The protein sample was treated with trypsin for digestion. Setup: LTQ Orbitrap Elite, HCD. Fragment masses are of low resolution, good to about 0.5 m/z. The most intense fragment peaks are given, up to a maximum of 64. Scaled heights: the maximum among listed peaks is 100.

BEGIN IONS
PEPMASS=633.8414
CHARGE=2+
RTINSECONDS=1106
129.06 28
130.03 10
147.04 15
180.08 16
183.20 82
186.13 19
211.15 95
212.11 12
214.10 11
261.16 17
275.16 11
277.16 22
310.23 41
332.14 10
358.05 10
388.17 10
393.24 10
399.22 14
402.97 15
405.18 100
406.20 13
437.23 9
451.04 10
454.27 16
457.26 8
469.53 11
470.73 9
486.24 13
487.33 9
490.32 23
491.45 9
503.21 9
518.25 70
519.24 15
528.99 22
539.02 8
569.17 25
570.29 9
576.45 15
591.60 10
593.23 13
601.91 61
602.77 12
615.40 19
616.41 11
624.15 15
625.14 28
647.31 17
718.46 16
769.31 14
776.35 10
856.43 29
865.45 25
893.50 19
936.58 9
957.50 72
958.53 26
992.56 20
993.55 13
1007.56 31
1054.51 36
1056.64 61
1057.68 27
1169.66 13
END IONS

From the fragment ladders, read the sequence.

The uncharged mass of the precursor at m/z 633.8414 (2+) is 1265.668 Da.

y series, reading in from the C-terminus, initial value water plus a proton (19.018):
y1 147.04: +128.02 = K/Q
y2 275.16: +128.12 = K/Q
y ion 769.31: +494.15 = an open gap
y ion 856.43: +87.12 = S
y ion 957.50: +101.07 = T
y ion 1056.64: +99.14 = V
y ion 1169.66: +113.02 = L/I
Intact peptide (MH+) less the final y ion: 97.02 = P

The b ions, taken from the N-terminus, build up from a proton (1.007):
b2 211.15: +210.14 = a gap, perhaps L/I + P
b3 310.23: +99.08 = V
b ion 992.56: +682.33 = an open gap
From the final b ion to the whole peptide (MH+ minus water): 256.10 = a mass that would fit K/Q + K/Q

The steps fix PLVTS[gap 494.15](K/Q)(K/Q), where a mass stands for residues that they leave open. L = Leu or Ile.

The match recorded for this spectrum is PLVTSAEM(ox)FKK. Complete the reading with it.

AEM(ox)F accounts for the 494.15 gap (calc. 494.184).
The whole peptide comes to 1265.669 Da, against 1265.668 measured.

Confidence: 0.99
Peak annotations: y1 147.04, a2 183.20, b2 211.15, y2 275.16, b3 310.23, b4-H2O 393.24, y9(2+) 528.99, precursor-H2O(2+) 625.14, y6 769.31, y7 856.43, y8 957.50, y8 13C 958.53, b9 992.56, b9 13C 993.55, y9 1056.64, y9 13C 1057.68, y10 1169.66